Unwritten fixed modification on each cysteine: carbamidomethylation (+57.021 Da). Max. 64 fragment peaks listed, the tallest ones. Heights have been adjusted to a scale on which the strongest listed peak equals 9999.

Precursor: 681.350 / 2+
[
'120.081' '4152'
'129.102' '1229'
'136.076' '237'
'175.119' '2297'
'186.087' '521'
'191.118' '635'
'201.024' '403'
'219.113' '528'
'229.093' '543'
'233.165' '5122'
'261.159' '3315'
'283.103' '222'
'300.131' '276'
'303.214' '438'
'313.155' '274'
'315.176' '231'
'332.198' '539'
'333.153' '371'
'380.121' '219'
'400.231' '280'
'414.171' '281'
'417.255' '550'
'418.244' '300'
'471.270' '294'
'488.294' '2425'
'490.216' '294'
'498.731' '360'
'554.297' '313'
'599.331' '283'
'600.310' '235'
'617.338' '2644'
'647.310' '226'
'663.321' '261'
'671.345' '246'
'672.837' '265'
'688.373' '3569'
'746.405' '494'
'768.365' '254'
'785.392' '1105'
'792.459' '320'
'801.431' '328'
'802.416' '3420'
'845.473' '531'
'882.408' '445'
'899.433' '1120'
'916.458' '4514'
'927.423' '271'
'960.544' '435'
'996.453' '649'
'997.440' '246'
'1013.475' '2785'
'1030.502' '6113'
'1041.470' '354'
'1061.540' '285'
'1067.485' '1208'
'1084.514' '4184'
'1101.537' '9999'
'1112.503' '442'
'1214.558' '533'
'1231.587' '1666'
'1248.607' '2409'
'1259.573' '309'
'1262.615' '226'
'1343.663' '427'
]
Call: IFANNNAEANKR
ID confidence: 99%
Calculated mass: 1360.6848 Da; Share of listed intensity explained: 85%; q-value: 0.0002; Observed mass: 1360.685 Da; Residues whose order the peaks leave open: none
Peak labels: 1101.537 -> y10, 1030.502 -> y9, 233.165 -> a2, 916.458 -> y8, 1084.514 -> y10-NH3, 120.081 -> Imm-F, 688.373 -> y6, 802.416 -> y7, 261.159 -> b2, 1013.475 -> y9-NH3, 617.338 -> y5, 488.294 -> y4, 1248.607 -> y11, 175.119 -> y1, 1231.587 -> y11-NH3, 899.433 -> y8-NH3, 785.392 -> y7-NH3, 191.118 -> internal FA-CO, 417.255 -> y3, 229.093 -> internal NN, 332.198 -> b3, 219.113 -> internal FA, 186.087 -> internal AN, 303.214 -> y2, 333.153 -> internal FAN, 1041.470 -> b10-H2O, 471.270 -> y4-NH3, 599.331 -> y5-H2O, 414.171 -> internal ANNN, 400.231 -> y3-NH3, 300.131 -> internal ANN, 927.423 -> b9-H2O, 672.837 -> precursor-NH3(2+), 671.345 -> y6-NH3, 600.310 -> y5-NH3

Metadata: Organism(s): Apis mellifera. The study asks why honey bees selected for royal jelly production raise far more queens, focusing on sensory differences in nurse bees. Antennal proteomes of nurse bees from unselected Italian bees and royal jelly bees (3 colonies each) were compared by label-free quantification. Proteolytic enzyme: trypsin. The mass spectrometer used for acquisition was Q Exactive.